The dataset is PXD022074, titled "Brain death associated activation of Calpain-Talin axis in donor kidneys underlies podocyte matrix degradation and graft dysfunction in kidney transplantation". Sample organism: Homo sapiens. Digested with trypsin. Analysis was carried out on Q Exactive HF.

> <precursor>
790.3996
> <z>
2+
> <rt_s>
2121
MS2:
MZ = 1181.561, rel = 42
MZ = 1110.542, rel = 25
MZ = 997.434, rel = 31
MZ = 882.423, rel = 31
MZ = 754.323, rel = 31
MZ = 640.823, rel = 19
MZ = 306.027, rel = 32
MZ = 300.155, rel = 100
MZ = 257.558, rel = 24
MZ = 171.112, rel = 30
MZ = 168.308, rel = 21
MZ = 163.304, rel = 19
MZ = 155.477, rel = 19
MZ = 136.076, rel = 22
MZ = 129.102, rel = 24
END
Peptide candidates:
#1 VAEVALDKGC[Carbamidomethyl]SQFR	0.99
Modified residues: carbamidomethylation on C10; Monoisotopic mass: 1578.7824 Da; Precursor mass error: +1.4 ppm; Explained intensity: 66%; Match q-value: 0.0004; Source protein: Thialysine N-epsilon-acetyltransferase (SAT2, Q96F10); Position in protein: 113-126; Species: Homo sapiens; Neutral mass: 1578.785 Da; Order taken from the database: V1-A2, G9-R14
Assignments: b3 = 300.16, y10 = 1181.56, y8 = 997.43, y7 = 882.42, y6 = 754.32, b2 = 171.11, y9 = 1110.54, y11++ = 640.82